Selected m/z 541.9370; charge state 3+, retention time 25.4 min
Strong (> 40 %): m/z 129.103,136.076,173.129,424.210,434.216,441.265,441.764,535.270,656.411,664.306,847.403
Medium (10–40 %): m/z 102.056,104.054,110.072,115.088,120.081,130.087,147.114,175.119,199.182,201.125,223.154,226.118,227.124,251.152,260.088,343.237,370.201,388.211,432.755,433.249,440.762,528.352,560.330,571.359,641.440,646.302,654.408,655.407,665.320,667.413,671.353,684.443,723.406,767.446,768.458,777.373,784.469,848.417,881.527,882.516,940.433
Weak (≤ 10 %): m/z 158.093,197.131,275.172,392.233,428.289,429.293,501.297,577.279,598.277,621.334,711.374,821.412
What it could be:
1) HLHISSGDLETGAMR (prob. 0.99)
Elemental formula: C67H110N22O23S; Mass error: +3.5 ppm; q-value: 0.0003; Protein's organism: Saccharomyces cerevisiae; Order taken from the database: H1-L2, S5-D8, G12-M14
Peak identities: [(175.119, "y1+"), (434.216, "y4+"), (535.270, "y5+"), (664.306, "y6+"), (251.152, "b2+"), (388.211, "b3+"), (501.297, "b4+"), (847.403, "b8+"), (424.210, "b8++"), (158.093, "y1-NH3+"), (646.302, "y6-H2O+"), (370.201, "b3-H2O+"), (223.154, "a2+"), (260.088, "SGD internal"), (102.056, "imm E"), (104.054, "imm M"), (110.072, "imm H")]

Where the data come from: The sample analysed here came from Saccharomyces cerevisiae. The sample: material: mitochondria; genotype: wild type; method: Orbitrap Exploris 480, DDA positive mode. Digested with trypsin. Acquired with HCD fragmentation.